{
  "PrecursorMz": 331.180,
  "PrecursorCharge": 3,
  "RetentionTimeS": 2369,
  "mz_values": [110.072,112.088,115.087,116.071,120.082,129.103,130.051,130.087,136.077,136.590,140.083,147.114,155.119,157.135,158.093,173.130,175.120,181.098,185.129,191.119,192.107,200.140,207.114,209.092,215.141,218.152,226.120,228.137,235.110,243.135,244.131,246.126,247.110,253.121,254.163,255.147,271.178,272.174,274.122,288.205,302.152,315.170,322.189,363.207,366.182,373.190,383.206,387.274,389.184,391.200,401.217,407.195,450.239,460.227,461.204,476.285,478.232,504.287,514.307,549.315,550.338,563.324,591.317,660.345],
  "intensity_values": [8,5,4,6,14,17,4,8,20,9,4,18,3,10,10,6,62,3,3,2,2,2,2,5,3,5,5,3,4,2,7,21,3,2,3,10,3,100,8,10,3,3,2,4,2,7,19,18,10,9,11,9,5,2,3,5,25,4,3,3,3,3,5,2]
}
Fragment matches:
175.12 y1
272.17 y2
136.59 y2^2
401.22 y3
514.31 y4
244.13 b2
407.20 b3
478.23 b4
591.32 b5
158.09 y1-NH3
254.16 y2-H2O
255.15 y2-NH3
383.21 y3-H2O
192.11 y3-H2O^2
226.12 b2-H2O
389.18 b3-H2O
460.23 b4-H2O
461.20 b4-NH3
450.24 a4
563.32 a5
157.14 internal AL-CO
185.13 internal AL
207.11 internal YA-CO
215.14 internal LE-CO
235.11 internal YA
243.14 internal LE
363.21 internal KYA
112.09 Imm-R-NH3
136.08 Imm-Y
Ranked matches:
  DKYALEPR: 99%
PTMs: none
Calculated monoisotopic mass: 990.5134 Da
Explained intensity: 62%
Source protein: Trifunctional enzyme subunit alpha, mitochondrial (692820, Q2F686)
Position in protein: 656-663
Protein's organism: Bombyx mori
Measured neutral mass: 990.518 Da
Order taken from the database: D1-K2

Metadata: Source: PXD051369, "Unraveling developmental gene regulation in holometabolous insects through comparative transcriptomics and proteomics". This one is from Bombyx mori. Developmental time course of the silkworm Bombyx mori covering egg, larval, pupal and adult stages, profiled by paired proteomics and 3' RNA-seq from the same whole-animal samples. Five pooled replicates per timepoint were measured by label-free single-shot proteomics to characterise stage-specific protein dynamics and compare them with transcripts and with Drosophila melanogaster. Recorded for this sample: material: whole animal; time: egg, freshly laid (white); stage: egg. Enzymatic digestion was performed using trypsin. Fragmentation: HCD; instrument: Orbitrap Exploris 480.